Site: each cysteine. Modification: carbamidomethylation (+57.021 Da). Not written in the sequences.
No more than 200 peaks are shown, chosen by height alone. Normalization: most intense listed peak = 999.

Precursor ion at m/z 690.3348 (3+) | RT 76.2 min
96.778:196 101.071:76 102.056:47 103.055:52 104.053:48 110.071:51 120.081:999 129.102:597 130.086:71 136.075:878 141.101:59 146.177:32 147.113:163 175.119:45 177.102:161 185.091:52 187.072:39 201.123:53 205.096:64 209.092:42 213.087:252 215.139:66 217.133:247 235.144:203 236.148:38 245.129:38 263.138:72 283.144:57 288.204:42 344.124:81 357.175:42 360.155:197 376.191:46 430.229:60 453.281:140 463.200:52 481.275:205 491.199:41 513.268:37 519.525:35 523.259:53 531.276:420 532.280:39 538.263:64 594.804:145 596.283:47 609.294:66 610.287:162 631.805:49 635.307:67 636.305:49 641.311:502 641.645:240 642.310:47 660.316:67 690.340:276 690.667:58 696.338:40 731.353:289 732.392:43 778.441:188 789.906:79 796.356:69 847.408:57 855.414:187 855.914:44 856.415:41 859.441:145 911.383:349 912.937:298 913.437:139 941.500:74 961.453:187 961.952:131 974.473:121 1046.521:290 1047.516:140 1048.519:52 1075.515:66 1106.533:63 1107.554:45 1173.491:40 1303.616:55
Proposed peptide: FPDMFKDITDKAEPTGEK
Estimated probability: 99%
Modifications: none
Formula: C92H141N21O31S
Calculated monoisotopic mass: 2067.9823 Da
Cleavages seen: 13 of 17
Organism: Bacillus subtilis
Observed mass: 2067.983 Da
Peak annotations: 120.081 (imm(F)), 129.102 (y1-H2O), 641.311 (y17+++), 531.276 (y5), 912.937 (y16++), 731.353 (y7), 213.087 (internal PD), 217.133 (a2), 641.645 (y17+++ M+1), 360.155 (b3), 855.414 (y15++), 961.453 (y17++), 147.113 (y1), 859.441 (y8), 594.804 (y11++), 913.437 (y16++ M+1), 961.952 (y17++ M+1), 974.473 (y9), 344.124 (internal PDM), 789.906 (y14++), 130.086 (y1-NH3), 660.316 (y6), 1075.515 (y10), 215.139 (internal IT), 538.263 (y10++), 430.229 (y8++), 1303.616 (y12), 185.091 (internal PD-CO), 463.200 (a4), 104.053 (imm(M)), 102.056 (imm(E)), 855.914 (y15++ M+1), 357.175 (y7-H2O++), 856.415 (y15++ M+2), 491.199 (b4), 696.338 (b12-H2O++), 532.280 (y5 M+1), 187.072 (internal GE), 245.129 (b2), 513.268 (y5-H2O)

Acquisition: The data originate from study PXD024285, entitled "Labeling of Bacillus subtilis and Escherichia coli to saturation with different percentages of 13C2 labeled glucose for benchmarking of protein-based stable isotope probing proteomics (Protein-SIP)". The study covers Escherichia coli and Bacillus subtilis subsp. subtilis 6051-HGW. Sample details: strain: ATCC 6051; material: cells; medium: Bacillus minimal medium with glucose; treatment: glucose-2-13C labeling; dose: 0% 13C2 glucose (natural abundance). The protease used was trypsin. Peptides were fragmented with HCD and the spectra were recorded on Q Exactive Plus.